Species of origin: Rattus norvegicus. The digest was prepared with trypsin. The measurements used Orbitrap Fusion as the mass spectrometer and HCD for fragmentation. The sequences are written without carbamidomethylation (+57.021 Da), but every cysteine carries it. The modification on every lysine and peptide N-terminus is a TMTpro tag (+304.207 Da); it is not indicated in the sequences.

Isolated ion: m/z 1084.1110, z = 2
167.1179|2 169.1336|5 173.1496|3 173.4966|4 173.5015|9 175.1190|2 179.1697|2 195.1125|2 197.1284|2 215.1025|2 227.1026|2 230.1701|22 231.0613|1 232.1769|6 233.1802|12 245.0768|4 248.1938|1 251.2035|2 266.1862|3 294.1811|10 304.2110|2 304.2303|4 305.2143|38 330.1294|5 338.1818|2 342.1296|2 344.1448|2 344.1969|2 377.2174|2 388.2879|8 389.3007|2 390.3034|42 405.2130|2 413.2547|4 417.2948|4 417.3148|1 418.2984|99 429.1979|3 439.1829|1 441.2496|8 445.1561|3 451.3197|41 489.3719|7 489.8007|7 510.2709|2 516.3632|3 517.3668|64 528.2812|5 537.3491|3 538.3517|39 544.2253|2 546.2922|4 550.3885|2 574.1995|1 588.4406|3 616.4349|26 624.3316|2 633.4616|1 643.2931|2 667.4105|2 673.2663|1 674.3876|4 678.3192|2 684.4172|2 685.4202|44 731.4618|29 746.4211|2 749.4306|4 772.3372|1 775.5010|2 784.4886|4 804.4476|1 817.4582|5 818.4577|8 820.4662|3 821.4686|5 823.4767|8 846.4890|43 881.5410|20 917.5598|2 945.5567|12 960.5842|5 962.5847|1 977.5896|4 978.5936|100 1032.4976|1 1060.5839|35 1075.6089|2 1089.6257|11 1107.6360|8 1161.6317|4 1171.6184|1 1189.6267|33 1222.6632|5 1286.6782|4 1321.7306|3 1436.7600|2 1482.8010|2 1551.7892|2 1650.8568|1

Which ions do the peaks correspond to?
451.3197 y1 +K | 538.3517 y2 +S | 685.4202 y3 +F | 784.4886 y4 +V | 881.5410 y5 +P | 978.5936 y6 +P | 1107.6360 y7 +E | 1222.6632 y8 +D | 1321.7306 y9 +V | 1436.7600 y10 +D | 1551.7892 y11 +D | 1650.8568 y12 +V | 418.2984 b1 +I | 517.3668 b2 +V | 616.4349 b3 +V | 731.4618 b4 +D | 846.4890 b5 +D | 945.5567 b6 +V | 1060.5839 b7 +D | 1189.6267 b8 +E | 1286.6782 b9 +P | 1482.8010 b11 +PV | 667.4105 y3-18 | 960.5842 y6-18 | 1089.6257 y7-18 | 1171.6184 b8-18 | 390.3034 a1 | 489.3719 a2 | 588.4406 a3 | 917.5598 a6 | 1161.6317 a8 | 167.1179 internal PP-28 | 169.1336 internal PV-28 | 195.1125 internal PP | 197.1284 internal PV | 215.1025 internal VD | 227.1026 internal EP | 231.0613 internal DD | 245.0768 internal DE | 294.1811 internal PPV | 330.1294 internal VDD | 342.1296 internal DEP | 344.1448 internal VDE | 344.1969 internal PVF | 429.1979 internal VVDD | 439.1829 internal DEPP | 441.2496 internal PPVF | 445.1561 internal DDVD | 528.2812 internal PPVFS | 305.2143 tag ion

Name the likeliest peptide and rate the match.
IVVDDVDEPPVFSK
Estimated confidence: 0.99

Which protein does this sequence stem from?
Cadherin-6 (Cdh6, P55280), residues 372 to 385.